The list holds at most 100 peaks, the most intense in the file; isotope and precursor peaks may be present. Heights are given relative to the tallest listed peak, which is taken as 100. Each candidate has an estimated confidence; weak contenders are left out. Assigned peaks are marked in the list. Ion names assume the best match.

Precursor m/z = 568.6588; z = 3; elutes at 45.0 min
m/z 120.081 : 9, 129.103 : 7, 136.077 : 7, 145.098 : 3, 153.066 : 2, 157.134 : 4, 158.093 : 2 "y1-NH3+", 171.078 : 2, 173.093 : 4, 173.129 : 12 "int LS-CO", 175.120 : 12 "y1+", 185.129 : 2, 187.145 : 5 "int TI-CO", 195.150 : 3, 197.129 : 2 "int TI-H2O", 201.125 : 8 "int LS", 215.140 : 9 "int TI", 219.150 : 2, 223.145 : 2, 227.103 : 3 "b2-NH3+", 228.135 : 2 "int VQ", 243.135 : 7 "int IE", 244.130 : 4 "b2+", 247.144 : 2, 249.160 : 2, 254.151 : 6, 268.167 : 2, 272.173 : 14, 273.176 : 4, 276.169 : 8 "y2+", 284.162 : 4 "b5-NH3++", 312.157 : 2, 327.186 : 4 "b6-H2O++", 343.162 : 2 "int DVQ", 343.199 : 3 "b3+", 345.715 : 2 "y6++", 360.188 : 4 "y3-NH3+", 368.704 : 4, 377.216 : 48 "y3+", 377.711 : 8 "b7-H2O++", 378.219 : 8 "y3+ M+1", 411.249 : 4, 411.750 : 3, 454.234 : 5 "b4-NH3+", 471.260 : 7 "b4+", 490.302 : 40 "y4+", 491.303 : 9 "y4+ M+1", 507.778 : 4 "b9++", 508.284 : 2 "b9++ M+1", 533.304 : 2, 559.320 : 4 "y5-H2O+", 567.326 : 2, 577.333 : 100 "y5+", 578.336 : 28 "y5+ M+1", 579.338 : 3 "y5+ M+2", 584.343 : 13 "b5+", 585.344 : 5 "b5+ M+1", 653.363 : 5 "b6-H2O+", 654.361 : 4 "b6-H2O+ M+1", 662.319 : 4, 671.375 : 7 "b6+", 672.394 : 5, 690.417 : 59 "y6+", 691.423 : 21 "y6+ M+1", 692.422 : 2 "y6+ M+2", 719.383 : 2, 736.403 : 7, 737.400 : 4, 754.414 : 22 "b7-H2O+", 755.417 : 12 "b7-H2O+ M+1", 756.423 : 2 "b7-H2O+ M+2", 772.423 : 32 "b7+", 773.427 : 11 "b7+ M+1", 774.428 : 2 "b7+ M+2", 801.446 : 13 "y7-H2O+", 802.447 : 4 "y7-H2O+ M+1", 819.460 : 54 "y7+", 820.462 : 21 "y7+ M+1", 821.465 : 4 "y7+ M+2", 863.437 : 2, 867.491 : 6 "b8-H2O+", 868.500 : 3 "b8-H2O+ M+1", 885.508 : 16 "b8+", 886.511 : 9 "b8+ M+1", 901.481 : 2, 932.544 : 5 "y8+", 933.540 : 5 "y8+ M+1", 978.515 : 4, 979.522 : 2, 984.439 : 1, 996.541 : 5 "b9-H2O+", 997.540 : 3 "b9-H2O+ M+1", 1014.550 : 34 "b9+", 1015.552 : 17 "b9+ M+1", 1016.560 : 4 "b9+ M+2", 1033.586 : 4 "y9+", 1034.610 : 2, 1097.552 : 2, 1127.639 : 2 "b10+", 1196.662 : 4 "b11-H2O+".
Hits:
1) KDVQLSTIELSITTR (confidence 99%)
PTMs: none
Elemental formula: C73H130N20O26
Cleavages seen: 13 of 14
Source protein: Acylglycerol kinase, mitochondrial (AGK, Q53H12)
Position in protein: 304-318

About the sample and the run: organism=Homo sapiens. Frag. method: HCD.